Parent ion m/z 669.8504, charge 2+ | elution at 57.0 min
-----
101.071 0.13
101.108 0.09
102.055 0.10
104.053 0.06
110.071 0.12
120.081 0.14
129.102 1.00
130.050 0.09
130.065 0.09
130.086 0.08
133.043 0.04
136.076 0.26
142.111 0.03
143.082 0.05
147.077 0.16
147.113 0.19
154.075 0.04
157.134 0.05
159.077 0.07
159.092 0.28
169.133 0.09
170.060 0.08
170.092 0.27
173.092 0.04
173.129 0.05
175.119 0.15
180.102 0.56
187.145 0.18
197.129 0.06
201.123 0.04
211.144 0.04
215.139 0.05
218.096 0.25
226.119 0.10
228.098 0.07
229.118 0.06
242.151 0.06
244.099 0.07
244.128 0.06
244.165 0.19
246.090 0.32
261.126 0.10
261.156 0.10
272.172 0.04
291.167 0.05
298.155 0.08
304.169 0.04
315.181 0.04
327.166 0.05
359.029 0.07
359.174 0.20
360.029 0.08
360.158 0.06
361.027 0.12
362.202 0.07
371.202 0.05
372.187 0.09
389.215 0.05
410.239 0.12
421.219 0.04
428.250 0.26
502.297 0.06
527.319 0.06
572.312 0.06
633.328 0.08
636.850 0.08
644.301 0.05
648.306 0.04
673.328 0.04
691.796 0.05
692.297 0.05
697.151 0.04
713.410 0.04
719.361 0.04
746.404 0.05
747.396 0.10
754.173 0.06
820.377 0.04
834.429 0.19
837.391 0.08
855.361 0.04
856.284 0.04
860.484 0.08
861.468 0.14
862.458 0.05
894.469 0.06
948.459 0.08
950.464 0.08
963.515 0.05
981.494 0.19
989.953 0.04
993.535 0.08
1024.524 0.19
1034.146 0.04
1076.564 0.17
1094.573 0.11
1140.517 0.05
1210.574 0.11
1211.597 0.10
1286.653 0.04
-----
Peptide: KWYDLMIQNK, 0.99
Backbone bonds with an ion: 7 of 9; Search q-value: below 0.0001; From protein: Succinate-semialdehyde dehydrogenase, mitochondrial (Aldh5a1, Q8BWF0); Protein's organism: Mus musculus; Measured neutral mass: 1337.686 Da
Identified fragments: 101.071 = immonium Q, 101.108 = a1, 104.053 = immonium M, 129.102 = y1-18, 130.086 = y1-17, 136.076 = immonium Y, 147.113 = y1, 159.092 = immonium W, 244.128 = y2-17, 261.156 = y2, 298.155 = b2-17, 315.181 = b2, 371.202 = y3-18, 372.187 = y3-17, 389.215 = y3, 502.297 = y4, 633.328 = y5, 820.377 = b6-17, 837.391 = b6, 950.464 = b7, 1024.524 = y8, 1210.574 = y9

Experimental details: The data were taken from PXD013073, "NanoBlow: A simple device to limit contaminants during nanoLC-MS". Taxon: Mus musculus. Sample conditions: material: brain tryptic digest; dose: 100 ng peptide injected. Digestion was done with trypsin. The instrument was Q Exactive, and the fragmentation method was HCD.